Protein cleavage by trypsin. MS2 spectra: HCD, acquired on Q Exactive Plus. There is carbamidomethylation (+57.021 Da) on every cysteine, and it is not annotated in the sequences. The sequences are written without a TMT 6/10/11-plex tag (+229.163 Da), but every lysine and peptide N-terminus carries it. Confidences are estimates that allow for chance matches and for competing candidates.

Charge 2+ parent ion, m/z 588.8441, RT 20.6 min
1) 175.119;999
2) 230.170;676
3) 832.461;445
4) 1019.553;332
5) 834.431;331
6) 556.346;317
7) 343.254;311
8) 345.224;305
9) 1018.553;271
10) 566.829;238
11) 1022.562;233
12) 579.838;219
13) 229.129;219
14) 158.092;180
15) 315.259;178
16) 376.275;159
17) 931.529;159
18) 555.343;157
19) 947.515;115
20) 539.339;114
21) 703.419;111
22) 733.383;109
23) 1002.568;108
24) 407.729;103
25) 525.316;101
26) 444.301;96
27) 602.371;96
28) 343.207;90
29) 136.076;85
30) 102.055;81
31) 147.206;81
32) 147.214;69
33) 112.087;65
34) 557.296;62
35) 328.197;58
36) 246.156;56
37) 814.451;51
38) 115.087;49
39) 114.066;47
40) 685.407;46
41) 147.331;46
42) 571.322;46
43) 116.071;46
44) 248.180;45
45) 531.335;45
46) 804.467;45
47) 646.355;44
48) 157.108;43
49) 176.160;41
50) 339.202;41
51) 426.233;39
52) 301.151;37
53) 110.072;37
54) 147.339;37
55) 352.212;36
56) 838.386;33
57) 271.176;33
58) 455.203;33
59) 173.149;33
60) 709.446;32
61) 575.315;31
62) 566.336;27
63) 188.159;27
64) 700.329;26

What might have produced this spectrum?
LTSATEVAR (0.99)

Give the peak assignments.
175.119 y1, 246.156 y2, 345.224 y3, 575.315 y5, 646.355 y6, 733.383 y7, 834.431 y8, 343.254 b1, 444.301 b2, 531.335 b3, 602.371 b4, 703.419 b5, 832.461 b6, 931.529 b7, 1002.568 b8, 157.108 y1-H2O, 158.092 y1-NH3, 229.129 y2-NH3, 328.197 y3-NH3, 685.407 b5-H2O, 814.451 b6-H2O, 315.259 a1, 804.467 a6, 579.838 parent-H2O++, 102.055 imm E, 112.087 imm R-NH3, 230.170 whole tag

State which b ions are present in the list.
b1, b2, b3, b4, b5, b6, b7 and b8.

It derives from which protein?
Methyltransferase domain-containing protein (E8L03_13070, A0ABX6NGP2), residues 20 to 28; it is shared, with other genes numbering 1.

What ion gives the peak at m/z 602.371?
At m/z 602.371 the ion is b4, which denotes the first 4 residues (LTSA), charge 1+.

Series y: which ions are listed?
y1, y2, y3, y5, y6, y7 and y8.